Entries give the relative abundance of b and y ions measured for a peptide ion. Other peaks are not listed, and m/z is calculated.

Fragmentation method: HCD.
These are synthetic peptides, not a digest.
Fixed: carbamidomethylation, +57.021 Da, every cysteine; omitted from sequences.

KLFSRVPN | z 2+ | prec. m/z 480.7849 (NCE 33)
230.114	17	y2
242.186	7	b2
316.698	1	b5²⁺
329.182	1	y3
389.255	2	b3
414.758	2	b7²⁺
485.283	1	y4
572.315	21	y5
632.388	4	b5
719.383	100	y6
731.456	4	b6
832.468	60	y7

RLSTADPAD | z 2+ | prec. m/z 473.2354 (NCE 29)
134.045	5	y1
205.082	2	y2
302.135	15	y3
322.672	5	b6²⁺
371.198	11	b7²⁺
406.717	2	b8²⁺
417.162	1	y4
529.309	8	b5
644.336	100	b6
741.389	3	b7
812.426	5	b8

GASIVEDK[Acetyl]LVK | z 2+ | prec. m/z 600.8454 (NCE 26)
129.066	5	b2
147.113	10	y1
216.098	18	b3
246.181	5	y2
329.182	13	b4
359.265	3	y3
428.250	5	b5
436.758	10	y7²⁺
493.300	5	y8²⁺
529.371	4	y4
536.816	4	y9²⁺
644.398	13	y5
773.440	56	y6
872.509	100	y7
955.509	1	b9
985.593	9	y8
1054.578	2	b10
1072.625	7	y9